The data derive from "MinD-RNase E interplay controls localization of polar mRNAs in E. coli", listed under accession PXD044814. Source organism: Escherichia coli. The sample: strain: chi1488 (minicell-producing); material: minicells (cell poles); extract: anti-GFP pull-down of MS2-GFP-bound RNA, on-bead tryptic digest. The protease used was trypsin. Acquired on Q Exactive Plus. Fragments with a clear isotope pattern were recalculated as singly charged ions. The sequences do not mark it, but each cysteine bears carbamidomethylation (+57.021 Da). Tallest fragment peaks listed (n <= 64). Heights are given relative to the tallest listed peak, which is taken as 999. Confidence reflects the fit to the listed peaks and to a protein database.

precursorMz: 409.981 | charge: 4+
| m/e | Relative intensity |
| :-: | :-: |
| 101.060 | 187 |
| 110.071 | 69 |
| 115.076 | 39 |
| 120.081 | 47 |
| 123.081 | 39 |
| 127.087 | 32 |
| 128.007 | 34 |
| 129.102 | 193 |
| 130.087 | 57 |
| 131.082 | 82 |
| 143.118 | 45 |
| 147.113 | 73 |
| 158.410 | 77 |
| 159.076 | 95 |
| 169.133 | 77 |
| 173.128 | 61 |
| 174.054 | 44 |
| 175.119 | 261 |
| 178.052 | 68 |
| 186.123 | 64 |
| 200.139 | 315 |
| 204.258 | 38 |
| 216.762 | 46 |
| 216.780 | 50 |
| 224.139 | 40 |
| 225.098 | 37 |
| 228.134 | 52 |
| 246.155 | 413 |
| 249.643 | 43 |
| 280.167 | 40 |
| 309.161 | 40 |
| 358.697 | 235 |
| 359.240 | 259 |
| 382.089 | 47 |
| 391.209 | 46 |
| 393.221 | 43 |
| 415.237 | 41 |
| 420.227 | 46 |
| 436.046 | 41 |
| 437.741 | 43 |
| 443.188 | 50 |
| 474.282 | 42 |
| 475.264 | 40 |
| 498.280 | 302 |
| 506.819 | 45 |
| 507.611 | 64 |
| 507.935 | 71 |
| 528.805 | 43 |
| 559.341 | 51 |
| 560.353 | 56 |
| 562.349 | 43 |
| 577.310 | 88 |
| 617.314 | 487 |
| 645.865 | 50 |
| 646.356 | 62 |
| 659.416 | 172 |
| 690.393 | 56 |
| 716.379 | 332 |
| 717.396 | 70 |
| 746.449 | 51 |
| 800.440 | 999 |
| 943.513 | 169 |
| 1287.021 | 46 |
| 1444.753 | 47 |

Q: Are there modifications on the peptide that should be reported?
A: None.

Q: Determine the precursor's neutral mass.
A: The value is 1635.895 Da, the product of (m/z − 1.00728) and 4.

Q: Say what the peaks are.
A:
175.119,y1+ +R
246.155,y2+ +A
393.221,y3+ +F
617.314,y5+ +SH
309.161,y5++
716.379,y6+ +V
358.697,y6++
415.237,y7++ +I
943.513,y8+ +N
475.264,y12+++
498.280,b4+
249.643,b4++
577.310,b5-H2O+
1444.753,b13-H2O+
186.123,a2+
110.071,imm(H)
120.081,imm(F)

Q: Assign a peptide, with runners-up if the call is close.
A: NVRQPVNIVSHFAR
Reliability: 99%
Alternative assignments: none

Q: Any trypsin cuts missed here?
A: 1 skipped, after R3.

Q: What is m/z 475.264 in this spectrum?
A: Ion y12+++ is the peak at m/z 475.264: the last 12 residues (RQPVNIVSHFAR), charge 3+.